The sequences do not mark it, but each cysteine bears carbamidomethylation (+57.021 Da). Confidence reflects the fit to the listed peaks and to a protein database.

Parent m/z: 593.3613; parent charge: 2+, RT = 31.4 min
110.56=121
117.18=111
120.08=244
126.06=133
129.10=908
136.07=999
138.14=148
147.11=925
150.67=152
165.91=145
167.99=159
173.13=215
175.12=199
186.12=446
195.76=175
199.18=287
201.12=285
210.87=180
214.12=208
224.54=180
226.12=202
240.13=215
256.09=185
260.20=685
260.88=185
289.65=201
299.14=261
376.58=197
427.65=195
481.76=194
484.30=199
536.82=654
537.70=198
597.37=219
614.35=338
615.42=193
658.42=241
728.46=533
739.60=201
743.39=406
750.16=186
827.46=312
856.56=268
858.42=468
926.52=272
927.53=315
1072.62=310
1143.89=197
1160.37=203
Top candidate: LSEKNIAAVLK
Confidence: 99%
Mods: none; Elemental formula: C53H96N14O16; Monoisotopic mass: 1184.7129 Da; Mass error: -4.1 ppm; Matched intensity: 39%; Bond coverage: 7 of 10; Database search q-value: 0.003; Order not fixed by the main ion series: N5-A8
Peaks accounted for:
110.56=121 [unassigned]
117.18=111 [unassigned]
120.08=244 [unassigned]
126.06=133 [unassigned]
129.10=908 [y(1)-H2O]
136.07=999 [unassigned]
138.14=148 [unassigned]
147.11=925 [y(1)]
150.67=152 [unassigned]
165.91=145 [unassigned]
167.99=159 [unassigned]
173.13=215 [a(2)]
175.12=199 [unassigned]
186.12=446 [unassigned]
195.76=175 [unassigned]
199.18=287 [unassigned]
201.12=285 [b(2)]
210.87=180 [unassigned]
214.12=208 [unassigned]
224.54=180 [unassigned]
226.12=202 [unassigned]
240.13=215 [unassigned]
256.09=185 [unassigned]
260.20=685 [y(2)]
260.88=185 [unassigned]
289.65=201 [unassigned]
299.14=261 [unassigned]
376.58=197 [unassigned]
427.65=195 [unassigned]
481.76=194 [unassigned]
484.30=199 [y(9)-H2O 2+]
536.82=654 [y(10) 2+]
537.70=198 [unassigned]
597.37=219 [unassigned]
614.35=338 [unassigned]
615.42=193 [unassigned]
658.42=241 [unassigned]
728.46=533 [y(7)]
739.60=201 [unassigned]
743.39=406 [unassigned]
750.16=186 [unassigned]
827.46=312 [b(8)]
856.56=268 [y(8)]
858.42=468 [unassigned]
926.52=272 [b(9)]
927.53=315 [b(9) iso1]
1072.62=310 [unassigned]
1143.89=197 [unassigned]
1160.37=203 [unassigned]

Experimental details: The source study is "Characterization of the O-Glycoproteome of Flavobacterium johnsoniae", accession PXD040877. The sample was sourced from Flavobacterium johnsoniae UW101. Sample conditions: strain: UW101; extract: SDS-PAGE gel bands, trypsin digest. Digested with trypsin. The measurements were made on Orbitrap Fusion Lumos.